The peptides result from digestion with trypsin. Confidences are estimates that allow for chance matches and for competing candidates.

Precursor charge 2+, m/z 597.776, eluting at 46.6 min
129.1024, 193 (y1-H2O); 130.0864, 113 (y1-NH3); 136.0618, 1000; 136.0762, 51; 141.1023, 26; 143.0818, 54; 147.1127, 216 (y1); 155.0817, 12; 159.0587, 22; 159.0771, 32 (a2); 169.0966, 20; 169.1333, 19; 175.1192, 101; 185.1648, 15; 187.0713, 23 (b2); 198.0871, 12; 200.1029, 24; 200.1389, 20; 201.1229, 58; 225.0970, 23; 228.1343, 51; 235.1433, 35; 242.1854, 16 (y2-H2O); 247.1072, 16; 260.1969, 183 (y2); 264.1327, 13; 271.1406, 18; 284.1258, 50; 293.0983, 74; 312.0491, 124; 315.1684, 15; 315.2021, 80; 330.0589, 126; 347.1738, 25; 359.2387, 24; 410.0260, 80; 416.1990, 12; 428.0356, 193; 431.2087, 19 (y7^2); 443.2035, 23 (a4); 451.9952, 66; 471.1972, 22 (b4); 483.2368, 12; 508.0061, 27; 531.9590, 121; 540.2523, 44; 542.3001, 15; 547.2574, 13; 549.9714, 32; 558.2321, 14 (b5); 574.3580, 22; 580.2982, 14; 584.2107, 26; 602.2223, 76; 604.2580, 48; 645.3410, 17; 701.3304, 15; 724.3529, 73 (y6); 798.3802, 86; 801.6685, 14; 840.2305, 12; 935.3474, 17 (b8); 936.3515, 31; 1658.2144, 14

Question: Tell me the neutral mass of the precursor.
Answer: 1193.537 Da [(m/z − 1.00728) × 2].

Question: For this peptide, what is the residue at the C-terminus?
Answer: Residue: lysine (K).

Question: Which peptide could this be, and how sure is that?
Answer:
#1 DAFHSFDDLK, 99%

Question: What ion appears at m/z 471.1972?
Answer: Assignment for m/z 471.1972: b4, i.e. the first 4 residues (DAFH), charge 1+.

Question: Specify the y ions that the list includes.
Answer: y1, y2, y6 and y7.

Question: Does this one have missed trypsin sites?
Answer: It has none.